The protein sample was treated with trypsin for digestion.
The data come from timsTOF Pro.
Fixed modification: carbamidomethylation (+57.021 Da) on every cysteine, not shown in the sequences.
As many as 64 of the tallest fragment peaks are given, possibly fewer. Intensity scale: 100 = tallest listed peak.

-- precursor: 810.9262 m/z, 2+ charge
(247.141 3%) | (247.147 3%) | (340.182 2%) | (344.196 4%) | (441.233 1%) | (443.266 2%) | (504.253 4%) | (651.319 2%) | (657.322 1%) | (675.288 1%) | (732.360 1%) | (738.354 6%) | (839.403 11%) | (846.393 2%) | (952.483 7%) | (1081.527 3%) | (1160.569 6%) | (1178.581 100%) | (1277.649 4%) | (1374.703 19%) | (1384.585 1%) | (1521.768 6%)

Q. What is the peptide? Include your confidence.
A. VFPVPEITSFGNWK
Confidence in the match: secure, 99%

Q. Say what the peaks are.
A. y(4) (504.253), y(5) (651.319), y(6) (738.354), y(7) (839.403), y(8) (952.483), y(9) (1081.527), y(10) (1178.581), y(11) (1277.649), y(12) (1374.703), y(13) (1521.768), b(2) (247.147), b(3) (344.196), b(4) (443.266), y(10)-H2O (1160.569), PEIT internal (441.233)